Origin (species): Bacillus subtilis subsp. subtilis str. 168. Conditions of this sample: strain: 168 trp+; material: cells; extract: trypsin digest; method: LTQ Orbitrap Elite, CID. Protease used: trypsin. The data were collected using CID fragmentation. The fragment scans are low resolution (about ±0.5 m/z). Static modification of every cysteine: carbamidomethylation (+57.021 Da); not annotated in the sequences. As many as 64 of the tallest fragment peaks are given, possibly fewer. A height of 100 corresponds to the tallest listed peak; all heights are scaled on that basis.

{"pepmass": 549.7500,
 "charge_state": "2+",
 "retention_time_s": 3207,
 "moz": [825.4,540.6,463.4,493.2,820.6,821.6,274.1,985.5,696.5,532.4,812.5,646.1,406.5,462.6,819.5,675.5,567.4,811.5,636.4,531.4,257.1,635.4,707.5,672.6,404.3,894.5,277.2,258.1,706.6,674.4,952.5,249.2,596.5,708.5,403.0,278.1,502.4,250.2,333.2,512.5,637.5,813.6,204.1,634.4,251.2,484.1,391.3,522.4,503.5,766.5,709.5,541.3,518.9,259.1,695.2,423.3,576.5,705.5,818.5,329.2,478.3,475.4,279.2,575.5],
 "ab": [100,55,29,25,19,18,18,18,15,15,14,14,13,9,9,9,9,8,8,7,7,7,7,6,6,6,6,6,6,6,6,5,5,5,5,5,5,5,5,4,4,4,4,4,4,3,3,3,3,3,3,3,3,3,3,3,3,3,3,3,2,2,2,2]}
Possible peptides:
* LCEEYAWK | 0.99
Mods: only the fixed ones; Monoisotopic mass: 1097.4852 Da; Mass error: +0.2 ppm; Explained intensity: 46%; Cleavages seen: 7 of 7; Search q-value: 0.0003; From protein: Isoleucine--tRNA ligase (ileS, Q45477); Position in protein: 124-131; Residues the ladder does not order: none
What each peak is:
ion	m/z
b2	274.1
y2	333.2
y3	404.3
y7²⁺	493.2
b4	532.4
p-H2O²⁺	540.6
y4	567.4
y5	696.5
b6	766.5
y6	825.4
b7	952.5
y7	985.5